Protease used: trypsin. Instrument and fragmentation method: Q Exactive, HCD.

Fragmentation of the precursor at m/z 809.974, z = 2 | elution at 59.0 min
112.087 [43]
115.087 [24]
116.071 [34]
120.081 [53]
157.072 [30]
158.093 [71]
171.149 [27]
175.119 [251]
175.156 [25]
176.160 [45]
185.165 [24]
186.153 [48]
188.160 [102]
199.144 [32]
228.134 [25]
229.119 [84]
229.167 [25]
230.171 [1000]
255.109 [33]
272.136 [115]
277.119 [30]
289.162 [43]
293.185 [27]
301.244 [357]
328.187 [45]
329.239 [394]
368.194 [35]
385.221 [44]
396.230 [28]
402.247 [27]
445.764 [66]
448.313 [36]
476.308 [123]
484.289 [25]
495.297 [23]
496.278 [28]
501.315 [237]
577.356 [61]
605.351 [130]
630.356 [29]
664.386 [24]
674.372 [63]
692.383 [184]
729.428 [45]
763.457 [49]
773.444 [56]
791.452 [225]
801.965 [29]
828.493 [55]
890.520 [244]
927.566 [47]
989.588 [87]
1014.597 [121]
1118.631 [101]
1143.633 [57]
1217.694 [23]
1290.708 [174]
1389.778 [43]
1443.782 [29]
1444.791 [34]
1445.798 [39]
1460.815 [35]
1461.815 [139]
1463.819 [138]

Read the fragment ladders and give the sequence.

The precursor is at m/z 809.974, its charge is 2+, and its neutral mass is 1617.933 Da.

With water plus a proton (19.018) as the starting point, the y ladder from the C-terminus reads:
y1 175.119: +156.101 = R
y2 289.162: +114.043 = N
y3 402.247: +113.085 = L/I
y4 501.315: +99.068 = V
y5 630.356: +129.041 = E
y6 729.428: +99.072 = V
y7 828.493: +99.065 = V
y8 927.566: +99.073 = V
y9 1014.597: +87.031 = S
y10 1143.633: +129.036 = E
y11 1290.708: +147.075 = F
Subtract the last y ion from the whole peptide (MH+): 328.23 = V with the terminal +229.16

b fragments, read from the N-terminus, starting with one proton (1.007):
b1 329.239: +328.232 = V with the terminal +229.16
b2 476.308: +147.069 = F
b3 605.351: +129.043 = E
b4 692.383: +87.032 = S
b5 791.452: +99.069 = V
b6 890.520: +99.068 = V
b7 989.588: +99.068 = V
b8 1118.631: +129.043 = E
b9 1217.694: +99.063 = V
From the last b ion up to MH+ less water: 383.24 = a gap that this step does not resolve

Peptide: [+229.1629]-VFESVVVEVLNR | calculated mass: 1617.929 Da. The masses do not tell L from I, so that choice is not read from the ladders.

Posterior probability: 99%
Assignments:
y1 175.119
y2 289.162
y3 402.247
y4 501.315
y5 630.356
y6 729.428
y7 828.493
y8 927.566
y9 1014.597
y10 1143.633
y11 1290.708
b1 329.239
b2 476.308
b3 605.351
b4 692.383
b5 791.452
b6 890.520
b7 989.588
b8 1118.631
b9 1217.694
y1-NH3 158.093
y2-NH3 272.136
y3-NH3 385.221
y4-NH3 484.289
b4-H2O 674.372
b5-H2O 773.444
a1 301.244
a2 448.313
a3 577.356
a4 664.386
a5 763.457
internal VV-CO 171.149
internal VV 199.144
internal LN 228.134
internal VE 229.119
internal FE 277.119
internal VVE 328.187
Imm-R-NH3 112.087
Imm-F 120.081
intact tag 230.171